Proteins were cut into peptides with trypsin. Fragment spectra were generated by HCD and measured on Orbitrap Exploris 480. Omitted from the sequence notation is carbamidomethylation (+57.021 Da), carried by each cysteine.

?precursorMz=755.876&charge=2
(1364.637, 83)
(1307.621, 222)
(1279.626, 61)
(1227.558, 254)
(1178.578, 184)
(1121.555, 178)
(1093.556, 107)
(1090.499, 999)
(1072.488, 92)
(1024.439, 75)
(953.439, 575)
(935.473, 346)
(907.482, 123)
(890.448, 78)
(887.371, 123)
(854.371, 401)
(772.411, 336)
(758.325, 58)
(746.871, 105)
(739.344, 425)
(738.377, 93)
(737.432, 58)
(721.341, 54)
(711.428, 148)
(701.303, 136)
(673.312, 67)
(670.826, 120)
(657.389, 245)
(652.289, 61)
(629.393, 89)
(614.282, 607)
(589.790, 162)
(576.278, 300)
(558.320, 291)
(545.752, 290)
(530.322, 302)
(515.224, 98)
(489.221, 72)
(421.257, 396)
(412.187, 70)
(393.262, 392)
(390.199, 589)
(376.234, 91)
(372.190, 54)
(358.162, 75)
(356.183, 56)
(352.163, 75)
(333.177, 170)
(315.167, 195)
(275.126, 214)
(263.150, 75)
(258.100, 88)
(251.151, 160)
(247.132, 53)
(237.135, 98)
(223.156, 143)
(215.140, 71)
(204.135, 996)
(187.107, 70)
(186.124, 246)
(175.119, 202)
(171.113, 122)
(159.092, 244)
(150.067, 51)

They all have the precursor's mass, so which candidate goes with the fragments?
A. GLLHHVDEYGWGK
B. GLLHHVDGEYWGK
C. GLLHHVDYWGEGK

The answer is C, GLLHHVDYWGEGK. b and y ions matched: 17 for A, 17 for B and 23 for C.

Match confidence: 0.99
Assigned peaks: 204.14 [y2 +GK] | 333.18 [y3 +E] | 390.20 [y4 +G] | 576.28 [y5 +W] | 739.34 [y6 +Y] | 854.37 [y7 +D] | 953.44 [y8 +V] | 1090.50 [y9 +H] | 545.75 [y9^2] | 1227.56 [y10 +H] | 614.28 [y10^2] | 670.83 [y11^2 +L] | 171.11 [b2 +GL] | 421.26 [b4 +LH] | 558.32 [b5 +H] | 657.39 [b6 +V] | 772.41 [b7 +D] | 935.47 [b8 +Y] | 1121.56 [b9 +W] | 1178.58 [b10 +G] | 589.79 [b10^2] | 1307.62 [b11 +E] | 1364.64 [b12 +G] | 186.12 [y2-H2O] | 187.11 [y2-NH3] | 315.17 [y3-H2O] | 372.19 [y4-H2O] | 1072.49 [y9-H2O] | 393.26 [a4] | 530.32 [a5] | 629.39 [a6] | 907.48 [a8] | 1093.56 [a9] | 1279.63 [a11] | 746.87 [precursor-H2O^2] | 223.16 [internal LH-CO] | 237.14 [internal HV] | 247.13 [internal HH-CO] | 251.15 [internal LH] | 275.13 [internal HH] | 352.16 [internal HVD] | 489.22 [internal HHVD] | 515.22 [internal HVDY] | 159.09 [immonium W]